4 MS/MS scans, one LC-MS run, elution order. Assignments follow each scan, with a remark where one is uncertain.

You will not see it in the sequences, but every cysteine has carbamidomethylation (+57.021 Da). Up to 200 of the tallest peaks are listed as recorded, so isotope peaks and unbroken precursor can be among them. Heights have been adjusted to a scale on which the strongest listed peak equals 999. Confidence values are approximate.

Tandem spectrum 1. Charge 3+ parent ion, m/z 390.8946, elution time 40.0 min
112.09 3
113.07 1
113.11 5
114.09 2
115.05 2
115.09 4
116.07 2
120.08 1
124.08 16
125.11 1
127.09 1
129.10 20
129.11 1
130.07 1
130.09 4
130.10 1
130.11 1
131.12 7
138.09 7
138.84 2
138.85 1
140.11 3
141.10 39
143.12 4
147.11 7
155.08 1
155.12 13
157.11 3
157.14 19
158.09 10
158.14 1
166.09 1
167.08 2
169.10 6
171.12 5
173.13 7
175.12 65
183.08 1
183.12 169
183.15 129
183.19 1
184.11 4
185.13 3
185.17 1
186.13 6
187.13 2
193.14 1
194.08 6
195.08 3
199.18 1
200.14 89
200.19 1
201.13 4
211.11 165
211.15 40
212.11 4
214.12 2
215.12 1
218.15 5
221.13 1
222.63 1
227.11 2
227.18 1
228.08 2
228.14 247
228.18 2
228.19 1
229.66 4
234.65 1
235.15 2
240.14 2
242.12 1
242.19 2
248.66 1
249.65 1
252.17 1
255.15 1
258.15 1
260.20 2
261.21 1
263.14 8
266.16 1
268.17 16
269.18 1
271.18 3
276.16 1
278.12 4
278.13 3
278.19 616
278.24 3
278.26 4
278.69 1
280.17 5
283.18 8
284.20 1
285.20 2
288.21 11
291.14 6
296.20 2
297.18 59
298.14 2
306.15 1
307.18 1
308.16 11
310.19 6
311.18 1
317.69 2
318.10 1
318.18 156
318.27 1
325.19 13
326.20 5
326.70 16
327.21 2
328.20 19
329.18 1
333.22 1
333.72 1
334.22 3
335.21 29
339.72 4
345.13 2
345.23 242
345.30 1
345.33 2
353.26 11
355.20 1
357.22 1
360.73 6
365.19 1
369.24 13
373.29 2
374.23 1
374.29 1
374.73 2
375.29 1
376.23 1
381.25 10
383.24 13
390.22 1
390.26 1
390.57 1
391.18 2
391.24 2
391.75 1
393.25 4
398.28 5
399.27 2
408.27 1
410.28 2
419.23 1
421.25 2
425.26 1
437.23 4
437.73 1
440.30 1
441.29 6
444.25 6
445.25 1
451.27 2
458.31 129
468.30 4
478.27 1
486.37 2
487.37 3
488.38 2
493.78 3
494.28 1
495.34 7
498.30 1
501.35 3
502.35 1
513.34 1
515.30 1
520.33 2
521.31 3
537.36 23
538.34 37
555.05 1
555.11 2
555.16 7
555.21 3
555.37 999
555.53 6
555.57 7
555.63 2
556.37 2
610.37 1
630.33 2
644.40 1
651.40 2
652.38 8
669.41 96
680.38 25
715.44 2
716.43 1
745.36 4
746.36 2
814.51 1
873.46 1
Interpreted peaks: 112.09 [imm(R-NH3)]; 129.11 [imm(R)]; 143.12 [int(IG-CO)]; 157.11 [y1-H2O+]; 158.09 [y1-NH3+]; 171.12 [int(IG)]; 175.12 [y1+]; 183.15 [int(PI-CO)]; 199.18 [int(II-CO)]; 211.15 [int(PI)]; 227.18 [int(II)]; 229.66 [y4++]; 240.14 [int(EK-H2O)]; 242.19 [int(KL)]; 258.15 [int(EK)]; 278.19 [y5++]; 278.69 [y5++ 13C]; 284.20 [int(IIG)]; 326.70 [y6-H2O++]; 328.20 [y3-NH3+]; 345.23 [y3+]; 357.22 [int(KLD)]; 381.25 [int(PIIG)]; 383.24 [y7-H2O++]; 440.30 [y4-H2O+]; 441.29 [y4-NH3+]; 458.31 [y4+]; 538.34 [y5-NH3+]; 555.37 [y5+]; 652.38 [y6-H2O+]
Candidate sequences:
* EEKLDPIIGR isolated at M+1, fair, 80%
* something unlisted, speculative, 20%

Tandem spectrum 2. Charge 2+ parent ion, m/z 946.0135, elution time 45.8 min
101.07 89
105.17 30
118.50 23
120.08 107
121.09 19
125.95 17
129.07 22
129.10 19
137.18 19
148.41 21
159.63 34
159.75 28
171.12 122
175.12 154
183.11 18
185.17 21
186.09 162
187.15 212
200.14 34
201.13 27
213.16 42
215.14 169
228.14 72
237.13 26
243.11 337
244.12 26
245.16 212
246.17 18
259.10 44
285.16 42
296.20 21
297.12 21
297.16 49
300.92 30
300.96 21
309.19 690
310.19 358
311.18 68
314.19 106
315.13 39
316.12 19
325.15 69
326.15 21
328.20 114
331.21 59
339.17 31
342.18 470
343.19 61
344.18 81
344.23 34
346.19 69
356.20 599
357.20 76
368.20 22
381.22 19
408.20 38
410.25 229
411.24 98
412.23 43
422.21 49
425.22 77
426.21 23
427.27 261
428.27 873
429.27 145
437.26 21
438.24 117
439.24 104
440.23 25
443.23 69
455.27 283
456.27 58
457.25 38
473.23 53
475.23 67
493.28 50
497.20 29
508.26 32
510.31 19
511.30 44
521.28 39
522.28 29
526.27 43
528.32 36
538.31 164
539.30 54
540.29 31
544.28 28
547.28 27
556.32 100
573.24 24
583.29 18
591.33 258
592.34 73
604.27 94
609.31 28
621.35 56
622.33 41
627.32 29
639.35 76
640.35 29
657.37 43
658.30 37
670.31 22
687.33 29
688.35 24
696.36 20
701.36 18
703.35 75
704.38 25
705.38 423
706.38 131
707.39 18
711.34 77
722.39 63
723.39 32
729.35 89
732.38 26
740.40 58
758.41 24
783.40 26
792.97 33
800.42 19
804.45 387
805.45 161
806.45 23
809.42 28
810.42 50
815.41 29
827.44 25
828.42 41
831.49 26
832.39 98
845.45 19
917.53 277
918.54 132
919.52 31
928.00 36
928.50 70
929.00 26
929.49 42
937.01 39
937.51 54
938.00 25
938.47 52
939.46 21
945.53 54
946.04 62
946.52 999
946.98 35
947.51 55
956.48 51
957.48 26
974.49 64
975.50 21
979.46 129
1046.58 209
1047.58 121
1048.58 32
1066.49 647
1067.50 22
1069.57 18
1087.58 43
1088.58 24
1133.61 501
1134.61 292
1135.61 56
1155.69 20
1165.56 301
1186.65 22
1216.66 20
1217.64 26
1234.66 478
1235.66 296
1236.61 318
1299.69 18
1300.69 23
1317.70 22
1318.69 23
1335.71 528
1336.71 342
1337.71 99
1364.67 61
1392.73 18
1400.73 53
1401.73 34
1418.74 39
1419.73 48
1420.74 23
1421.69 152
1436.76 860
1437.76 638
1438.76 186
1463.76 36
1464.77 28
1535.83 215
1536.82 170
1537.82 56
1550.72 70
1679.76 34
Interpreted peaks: 101.07 [imm(Q)]; 171.12 [b2+]; 175.12 [y1+]; 183.11 [int(VT-H2O)]; 185.17 [int(IV-CO)]; 186.09 [int(GQ)]; 200.14 [a3+]; 201.13 [int(VT)]; 213.16 [int(IV)]; 228.14 [b3+]; 243.11 [int(GGQ)]; 244.12 [int(GGQ) 13C]; 285.16 [int(GQV)]; 314.19 [y3-NH3+]; 328.20 [a4+]; 331.21 [y3+]; 339.17 [b4-NH3+]; 342.18 [int(GGQV)]; 343.19 [int(GGQV) 13C]; 356.20 [b4+]; 357.20 [b4+ 13C]; 411.24 [y4-NH3+]; 427.27 [a5+]; 428.27 [y4+]; 429.27 [y4+ 13C]; 437.26 [b5-H2O+]; 438.24 [b5-NH3+]; 455.27 [b5+]; 456.27 [b5+ 13C]; 528.32 [a6+]; 538.31 [b6-H2O+]; 556.32 [b6+]; 591.33 [y5+]; 592.34 [y5+ 13C]; 639.35 [b7-H2O+]; 657.37 [b7+]; 688.35 [y6-NH3+]; 705.38 [y6+]; 706.38 [y6+ 13C]; 707.39 [y6+ 13C2]; 740.40 [b8-H2O+]; 758.41 [b8+]; 804.45 [y7+]; 805.45 [y7+ 13C]; 806.45 [y7+ 13C2]; 827.44 [b9-H2O+]; 828.42 [b9-NH3+]; 845.45 [b9+]; 917.53 [y8+]; 918.54 [y8+ 13C]; 937.01 [precursor-H2O++]; 937.51 [precursor-H2O++ 13C]; 956.48 [b10-H2O+]; 957.48 [b10-H2O+ 13C]; 974.49 [b10+]; 975.50 [b10+ 13C]; 1046.58 [y9+]; 1047.58 [y9+ 13C]; 1048.58 [y9+ 13C2]; 1069.57 [b11-H2O+]; 1087.58 [b11+]; 1088.58 [b11+ 13C]; 1133.61 [y10+]; 1134.61 [y10+ 13C]; 1135.61 [y10+ 13C2]; 1186.65 [b12+]; 1216.66 [y11-H2O+]; 1234.66 [y11+]; 1235.66 [y11+ 13C]; 1300.69 [b13+]; 1317.70 [y12-H2O+]; 1318.69 [y12-NH3+]; 1335.71 [y12+]; 1336.71 [y12+ 13C]; 1337.71 [y12+ 13C2]; 1418.74 [y13-H2O+]; 1419.73 [y13-NH3+]; 1420.74 [y13-NH3+ 13C]; 1436.76 [y13+]; 1437.76 [y13+ 13C]; 1438.76 [y13+ 13C2]; 1463.76 [b14+]; 1464.77 [b14+ 13C]; 1535.83 [y14+]; 1536.82 [y14+ 13C]; 1537.82 [y14+ 13C2]
Candidate sequences:
* IGGQVTTTSEIVNYPGVR, firm, 99%
Modifications: none
Theoretical neutral mass: 1889.9847 Da
Order taken from the database: I1-G2, G16-V17

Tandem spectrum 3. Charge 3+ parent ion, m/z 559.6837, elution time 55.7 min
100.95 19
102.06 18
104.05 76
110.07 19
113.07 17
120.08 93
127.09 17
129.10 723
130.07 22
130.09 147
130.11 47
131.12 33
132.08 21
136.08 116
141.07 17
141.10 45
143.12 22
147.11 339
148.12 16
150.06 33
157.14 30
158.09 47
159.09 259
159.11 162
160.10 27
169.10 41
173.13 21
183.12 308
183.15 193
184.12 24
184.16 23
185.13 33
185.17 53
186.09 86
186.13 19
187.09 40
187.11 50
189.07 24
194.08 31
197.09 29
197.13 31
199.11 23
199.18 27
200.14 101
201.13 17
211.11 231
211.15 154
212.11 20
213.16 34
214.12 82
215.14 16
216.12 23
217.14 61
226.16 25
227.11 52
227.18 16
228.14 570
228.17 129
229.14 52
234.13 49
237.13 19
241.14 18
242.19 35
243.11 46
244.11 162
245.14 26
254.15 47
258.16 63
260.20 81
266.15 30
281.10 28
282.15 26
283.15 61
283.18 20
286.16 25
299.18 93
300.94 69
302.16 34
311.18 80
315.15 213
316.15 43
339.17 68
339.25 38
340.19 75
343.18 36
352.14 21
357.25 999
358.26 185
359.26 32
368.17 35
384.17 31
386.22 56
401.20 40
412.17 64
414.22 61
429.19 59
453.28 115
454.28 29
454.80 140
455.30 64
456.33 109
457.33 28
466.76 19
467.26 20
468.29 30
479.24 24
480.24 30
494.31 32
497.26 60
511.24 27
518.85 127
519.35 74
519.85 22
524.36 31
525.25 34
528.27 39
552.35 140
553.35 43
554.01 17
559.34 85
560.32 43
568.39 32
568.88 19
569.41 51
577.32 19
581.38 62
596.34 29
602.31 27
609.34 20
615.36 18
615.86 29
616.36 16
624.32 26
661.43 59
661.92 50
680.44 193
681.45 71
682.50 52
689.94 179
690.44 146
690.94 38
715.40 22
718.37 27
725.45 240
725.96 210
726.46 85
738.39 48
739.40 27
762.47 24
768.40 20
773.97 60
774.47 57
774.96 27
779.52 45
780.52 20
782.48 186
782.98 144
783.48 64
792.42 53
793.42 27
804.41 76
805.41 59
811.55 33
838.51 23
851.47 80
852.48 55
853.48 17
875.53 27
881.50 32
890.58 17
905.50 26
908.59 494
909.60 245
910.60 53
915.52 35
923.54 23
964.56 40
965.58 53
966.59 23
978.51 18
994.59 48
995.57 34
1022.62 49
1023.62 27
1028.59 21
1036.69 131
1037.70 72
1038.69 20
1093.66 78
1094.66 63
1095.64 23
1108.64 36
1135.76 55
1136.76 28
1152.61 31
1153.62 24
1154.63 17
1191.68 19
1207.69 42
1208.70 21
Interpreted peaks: 102.06 [imm(E)]; 129.10 [y1-H2O+]; 130.09 [y1-NH3+]; 130.11 [y1-H2O+ 13C]; 147.11 [y1+]; 148.12 [y1+ 13C]; 158.09 [int(NA-CO)]; 159.09 [imm(W)]; 160.10 [imm(W) 13C]; 183.15 [int(PI-CO)]; 184.16 [int(PI-CO) 13C]; 185.17 [int(LV-CO)]; 186.09 [int(NA)]; 197.13 [int(VP)]; 199.11 [int(PE-CO)]; 199.18 [int(LL-CO)]; 200.14 [a2+]; 211.11 [b2-NH3+]; 211.15 [int(PI)]; 212.11 [b2-NH3+ 13C]; 213.16 [int(LV)]; 216.12 [int(GW-CO)]; 226.16 [int(KP)]; 227.11 [int(PE)]; 227.18 [int(LL)]; 228.14 [b2+]; 228.17 [int(VK)]; 229.14 [b2+ 13C]; 242.19 [y2-H2O+]; 243.11 [int(NAG)]; 244.11 [int(GW)]; 258.16 [int(WV-CO)]; 260.20 [y2+]; 282.15 [b3-NH3+]; 286.16 [int(WV)]; 299.18 [b3+]; 315.15 [int(AGW)]; 316.15 [int(AGW) 13C]; 339.17 [b4-NH3+]; 339.25 [y3-H2O+]; 340.19 [int(PEL)]; 343.18 [int(GWV)]; 357.25 [y3+]; 358.26 [y3+ 13C]; 359.26 [y3+ 13C2]; 429.19 [int(NAGW)]; 453.28 [int(PELL)]; 454.28 [int(PELL) 13C]; 454.80 [y8++]; 455.30 [y8++ 13C]; 456.33 [y4+]; 457.33 [y4+ 13C]; 468.29 [int(KPEL)]; 518.85 [y9++]; 519.35 [y9++ 13C]; 519.85 [y9++ 13C2]; 525.25 [b5-NH3+]; 552.35 [int(PELLV)]; 553.35 [int(PELLV) 13C]; 554.01 [precursor-NH3+++]; 569.41 [y5+]; 624.32 [b6-NH3+]; 661.43 [y11++]; 661.92 [y11++ 13C]; 682.50 [y6+]; 689.94 [y12++]; 690.44 [y12++ 13C]; 690.94 [y12++ 13C2]; 725.45 [y13++]; 725.96 [y13++ 13C]; 726.46 [y13++ 13C2]; 773.97 [y14-NH3++]; 774.47 [y14-NH3++ 13C]; 774.96 [y14-NH3++ 13C2]; 782.48 [y14++]; 782.98 [y14++ 13C]; 783.48 [y14++ 13C2]; 890.58 [y8-H2O+]; 908.59 [y8+]; 909.60 [y8+ 13C]; 910.60 [y8+ 13C2]; 978.51 [b9-NH3+]; 1036.69 [y9+]; 1037.70 [y9+ 13C]; 1038.69 [y9+ 13C2]; 1108.64 [b10+]; 1135.76 [y10+]; 1136.76 [y10+ 13C]
Candidate sequences:
* LNAGWVKPELLVPIK, firm, 99%
Modifications: none
Theoretical neutral mass: 1676.0025 Da
Order taken from the database: P8-E9

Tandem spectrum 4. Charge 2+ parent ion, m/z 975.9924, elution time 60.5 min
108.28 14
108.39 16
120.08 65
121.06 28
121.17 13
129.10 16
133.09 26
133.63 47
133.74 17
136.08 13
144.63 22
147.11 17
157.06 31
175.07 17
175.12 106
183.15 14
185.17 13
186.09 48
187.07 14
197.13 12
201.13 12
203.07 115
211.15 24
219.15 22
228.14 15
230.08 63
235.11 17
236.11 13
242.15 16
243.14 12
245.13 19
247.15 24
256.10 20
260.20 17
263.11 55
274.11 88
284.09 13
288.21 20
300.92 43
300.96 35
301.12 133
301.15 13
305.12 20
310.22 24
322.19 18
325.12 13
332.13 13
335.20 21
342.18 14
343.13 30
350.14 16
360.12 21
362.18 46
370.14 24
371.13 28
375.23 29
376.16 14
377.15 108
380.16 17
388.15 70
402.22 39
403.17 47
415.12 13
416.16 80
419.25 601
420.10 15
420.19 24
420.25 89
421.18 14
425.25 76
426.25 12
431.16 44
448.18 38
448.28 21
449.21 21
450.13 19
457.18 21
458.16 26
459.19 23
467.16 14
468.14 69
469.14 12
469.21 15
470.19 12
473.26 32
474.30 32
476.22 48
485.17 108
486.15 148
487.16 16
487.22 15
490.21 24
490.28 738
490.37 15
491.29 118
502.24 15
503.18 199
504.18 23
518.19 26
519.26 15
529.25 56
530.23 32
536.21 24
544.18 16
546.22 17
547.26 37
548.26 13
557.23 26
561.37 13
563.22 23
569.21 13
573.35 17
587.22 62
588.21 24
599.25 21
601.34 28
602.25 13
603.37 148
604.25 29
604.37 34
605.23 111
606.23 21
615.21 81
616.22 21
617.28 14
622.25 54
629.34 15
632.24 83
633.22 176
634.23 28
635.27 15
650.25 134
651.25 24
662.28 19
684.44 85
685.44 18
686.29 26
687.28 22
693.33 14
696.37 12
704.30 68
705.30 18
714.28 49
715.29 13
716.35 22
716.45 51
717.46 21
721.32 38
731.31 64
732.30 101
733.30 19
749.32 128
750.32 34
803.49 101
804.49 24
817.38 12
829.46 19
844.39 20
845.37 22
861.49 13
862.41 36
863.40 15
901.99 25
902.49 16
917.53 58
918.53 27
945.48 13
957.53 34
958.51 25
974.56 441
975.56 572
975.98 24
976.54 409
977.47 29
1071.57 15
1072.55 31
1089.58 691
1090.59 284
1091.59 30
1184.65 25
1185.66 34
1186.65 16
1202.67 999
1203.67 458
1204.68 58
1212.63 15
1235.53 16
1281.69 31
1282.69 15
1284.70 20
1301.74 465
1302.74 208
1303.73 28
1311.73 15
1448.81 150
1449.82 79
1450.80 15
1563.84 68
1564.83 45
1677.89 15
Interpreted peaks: 120.08 [imm(F)]; 175.07 [a2+]; 175.12 [y1+]; 186.09 [int(AN)]; 187.07 [int(DA)]; 201.13 [int(SL)]; 203.07 [b2+]; 219.15 [int(FV-CO)]; 230.08 [int(ND)]; 235.11 [int(DF-CO)]; 245.13 [int(PF)]; 247.15 [int(FV)]; 256.10 [b3-H2O+]; 263.11 [int(DF)]; 274.11 [b3+]; 301.12 [int(DAN)]; 322.19 [y2+]; 362.18 [int(DFV)]; 370.14 [b4-H2O+]; 371.13 [b4-NH3+]; 377.15 [int(NDF)]; 388.15 [b4+]; 402.22 [y3-NH3+]; 419.25 [y3+]; 420.25 [y3+ 13C]; 476.22 [int(NDFV)]; 485.17 [b5-H2O+]; 486.15 [b5-NH3+]; 487.16 [b5-NH3+ 13C]; 490.28 [y4+]; 491.29 [y4+ 13C]; 503.18 [b5+]; 504.18 [b5+ 13C]; 603.37 [y5+]; 604.37 [y5+ 13C]; 622.25 [a6+]; 632.24 [b6-H2O+]; 633.22 [b6-NH3+]; 634.23 [b6-NH3+ 13C]; 650.25 [b6+]; 651.25 [b6+ 13C]; 716.45 [y6+]; 717.46 [y6+ 13C]; 721.32 [a7+]; 731.31 [b7-H2O+]; 732.30 [b7-NH3+]; 733.30 [b7-NH3+ 13C]; 749.32 [b7+]; 750.32 [b7+ 13C]; 803.49 [y7+]; 804.49 [y7+ 13C]; 844.39 [b8-H2O+]; 845.37 [b8-NH3+]; 862.41 [b8+]; 863.40 [b8+ 13C]; 917.53 [y8+]; 918.53 [y8+ 13C]; 957.53 [y9-NH3+]; 1071.57 [y10-H2O+]; 1072.55 [y10-NH3+]; 1089.58 [y10+]; 1090.59 [y10+ 13C]; 1091.59 [y10+ 13C2]; 1184.65 [y11-H2O+]; 1185.66 [y11-H2O+ 13C]; 1202.67 [y11+]; 1203.67 [y11+ 13C]; 1204.68 [y11+ 13C2]; 1235.53 [b12+]; 1284.70 [y12-NH3+]; 1301.74 [y12+]; 1302.74 [y12+ 13C]; 1448.81 [y13+]; 1449.82 [y13+ 13C]; 1563.84 [y14+]; 1564.83 [y14+ 13C]; 1677.89 [y15+]
Candidate sequences:
* SDANDFVIDGNSLIAPFR, firm, 99%
Modifications: none
Theoretical neutral mass: 1949.9483 Da
Order taken from the database: S1-D2, D9-G10

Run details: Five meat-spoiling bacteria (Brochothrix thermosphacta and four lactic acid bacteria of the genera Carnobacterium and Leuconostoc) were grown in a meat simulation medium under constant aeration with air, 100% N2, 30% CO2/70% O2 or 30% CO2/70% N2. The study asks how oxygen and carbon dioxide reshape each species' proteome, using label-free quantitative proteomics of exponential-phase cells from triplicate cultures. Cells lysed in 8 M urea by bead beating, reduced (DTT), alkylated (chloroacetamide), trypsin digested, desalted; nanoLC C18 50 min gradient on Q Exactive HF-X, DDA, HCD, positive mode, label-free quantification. Recorded for this sample: material: bacterial cells; medium: meat simulation medium; time: exponential growth phase. The protease used was trypsin. Spectra were acquired by HCD fragmentation; the instrument was Q Exactive HF-X.